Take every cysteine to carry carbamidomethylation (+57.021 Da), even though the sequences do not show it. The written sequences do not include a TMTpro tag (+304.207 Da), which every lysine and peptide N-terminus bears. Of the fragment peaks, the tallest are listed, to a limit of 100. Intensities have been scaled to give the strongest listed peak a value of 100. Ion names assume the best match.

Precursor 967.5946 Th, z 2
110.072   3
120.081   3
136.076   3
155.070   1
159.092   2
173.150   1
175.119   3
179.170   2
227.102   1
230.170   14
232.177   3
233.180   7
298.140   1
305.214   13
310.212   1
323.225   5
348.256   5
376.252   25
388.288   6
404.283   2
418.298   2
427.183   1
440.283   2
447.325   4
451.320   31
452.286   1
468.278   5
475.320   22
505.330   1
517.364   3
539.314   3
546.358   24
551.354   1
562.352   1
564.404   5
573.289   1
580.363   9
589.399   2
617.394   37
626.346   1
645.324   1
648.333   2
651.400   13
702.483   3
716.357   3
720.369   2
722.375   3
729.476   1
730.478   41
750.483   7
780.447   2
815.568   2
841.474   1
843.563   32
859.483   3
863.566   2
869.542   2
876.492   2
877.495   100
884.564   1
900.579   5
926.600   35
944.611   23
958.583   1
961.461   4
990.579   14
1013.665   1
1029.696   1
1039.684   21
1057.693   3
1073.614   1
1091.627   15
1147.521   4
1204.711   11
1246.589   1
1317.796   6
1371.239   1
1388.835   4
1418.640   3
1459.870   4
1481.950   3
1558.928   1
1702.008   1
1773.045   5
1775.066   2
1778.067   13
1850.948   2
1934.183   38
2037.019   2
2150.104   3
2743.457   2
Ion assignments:
227.102 int(PE)
298.140 int(PEA)
305.214 cleaved tag
348.256 a(1)+
376.252 b(1)+
427.183 int(PEAE)
447.325 a(2)+
451.320 y(1)+
475.320 b(2)+
546.358 b(3)+
562.352 y(2)-H2O+
580.363 y(2)+
589.399 a(4)+
617.394 b(4)+
651.400 y(3)+
702.483 a(5)+
730.478 b(5)+
780.447 y(4)+
815.568 a(6)+
843.563 b(6)+
859.483 y(5)-H2O+
877.495 y(5)+
926.600 b(7)-H2O+
944.611 b(7)+
958.583 prec-H2O++
990.579 y(6)+
1029.696 a(8)+
1039.684 b(8)-H2O+
1057.693 b(8)+
1073.614 y(7)-H2O+
1091.627 y(7)+
1204.711 y(8)+
1317.796 y(9)+
1388.835 y(10)+
1459.870 y(11)+
1558.928 y(12)+
1934.183 prec+
Peptide call: AVAALLTIPEAEK
Confidence in the match: very high
Theoretical neutral mass: 1933.1745 Da; Error: +0.1 ppm; Explained intensity: 78%; Cleavages seen: 12 of 12; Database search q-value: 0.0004; Protein: Cullin-associated NEDD8-dissociated protein 1 (CAND1, A0A9F5IPX2); Residues: 1179-1191

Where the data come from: The sample comes from Python bivittatus. Sample conditions: material: heart ventricle tissue; mixed: pooled feeding timepoints (TMT multiplex). Protease used: trypsin. Measured on Q Exactive HF-X. Note that fragments of known charge are reported as if singly charged.